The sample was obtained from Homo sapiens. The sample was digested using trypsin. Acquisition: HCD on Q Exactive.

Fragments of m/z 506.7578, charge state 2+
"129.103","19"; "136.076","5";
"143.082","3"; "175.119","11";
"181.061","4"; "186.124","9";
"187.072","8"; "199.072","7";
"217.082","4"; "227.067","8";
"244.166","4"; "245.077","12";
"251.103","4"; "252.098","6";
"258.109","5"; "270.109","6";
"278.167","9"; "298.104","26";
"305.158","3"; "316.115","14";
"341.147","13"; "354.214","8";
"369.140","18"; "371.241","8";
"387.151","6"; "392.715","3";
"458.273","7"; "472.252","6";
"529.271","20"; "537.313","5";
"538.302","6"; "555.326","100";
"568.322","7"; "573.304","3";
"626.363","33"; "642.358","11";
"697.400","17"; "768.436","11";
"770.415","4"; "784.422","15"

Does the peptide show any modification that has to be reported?
Yes, it is modified: deamidation on N2.

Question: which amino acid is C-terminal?
Arginine, written R.

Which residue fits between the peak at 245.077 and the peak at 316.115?
Gap 71.038: alanine (A), residue mass 71.037.

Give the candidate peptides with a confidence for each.
1) EN(+0.98)AAAPSPVR, probability 95%

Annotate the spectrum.
internal AA 143.082, y1 175.119, internal N(+0.98)A 187.072, a2 217.082, b2-H2O 227.067, b2 245.077, internal N(+0.98)AA 258.109, y5^2 278.167, b3-H2O 298.104, b3 316.115, y3-NH3 354.214, b4-H2O 369.140, y3 371.241, b4 387.151, y4 458.273, y5-H2O 537.313, y5-NH3 538.302, y5 555.326, y6 626.363, y7 697.400, y8 768.436

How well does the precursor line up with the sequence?
The calculated m/z is 506.7565, so the error is +2.5 ppm.

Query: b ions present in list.
b2, b3 and b4.

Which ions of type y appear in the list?
y1, y3, y4, y5, y6, y7 and y8.

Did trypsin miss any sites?
There are none.